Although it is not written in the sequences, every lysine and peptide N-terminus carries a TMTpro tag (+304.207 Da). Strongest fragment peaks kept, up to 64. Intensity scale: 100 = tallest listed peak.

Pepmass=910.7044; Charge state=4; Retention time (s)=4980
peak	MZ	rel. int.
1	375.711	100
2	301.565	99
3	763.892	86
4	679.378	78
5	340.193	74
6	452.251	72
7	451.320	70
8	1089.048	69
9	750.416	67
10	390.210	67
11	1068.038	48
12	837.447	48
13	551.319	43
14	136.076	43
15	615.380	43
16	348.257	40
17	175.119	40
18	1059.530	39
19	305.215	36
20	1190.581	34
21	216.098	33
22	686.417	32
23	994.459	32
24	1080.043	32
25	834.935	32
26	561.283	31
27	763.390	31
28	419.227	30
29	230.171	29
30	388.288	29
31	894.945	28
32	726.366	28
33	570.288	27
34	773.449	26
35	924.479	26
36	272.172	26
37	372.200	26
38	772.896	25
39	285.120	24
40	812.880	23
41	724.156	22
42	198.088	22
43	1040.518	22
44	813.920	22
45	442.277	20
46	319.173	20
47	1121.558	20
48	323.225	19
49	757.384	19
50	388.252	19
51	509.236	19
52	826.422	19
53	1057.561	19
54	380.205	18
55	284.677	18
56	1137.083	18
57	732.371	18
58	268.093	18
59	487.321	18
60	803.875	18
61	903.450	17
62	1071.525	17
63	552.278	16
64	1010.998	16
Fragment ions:
y1 175.119
cleaved tag 305.215
y3-18 372.200
y3 390.210
b1 452.251
b2-64 487.321
internal PPAQD 509.236
b2 551.319
b3-64 615.380
b3 679.378
b4-64 686.417
b4 750.416
b5-64 773.449
y15-98^2+ 834.935
b5 837.447
b6 924.479
y9 994.459
y19-98^2+ 1040.518
y20-98^2+ 1089.048
b8-18 1121.558
y11 1190.581
First choice: M(+15.99)VQASSQSLLPPAQDRPRS(+79.97)PVPSAFSDQSR (very likely)
Precursor error: +1.3 ppm; Cleavages seen: 10 of 29; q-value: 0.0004; Source protein: Serine/arginine repetitive matrix protein 2 (Srrm2, Q8BTI8); Species: Mus musculus; Precursor neutral mass: 3638.788 Da; Residues the ladder does not order: Q7-S19, P20-V21, P22-D27, Q28-S29

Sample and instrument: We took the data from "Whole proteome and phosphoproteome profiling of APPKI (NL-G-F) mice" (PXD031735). The sample was prepared from Mus musculus. Sample details: material: brain. Digestion of the proteins employed trypsin. The spectra come from Q Exactive HF, and fragmentation was by HCD.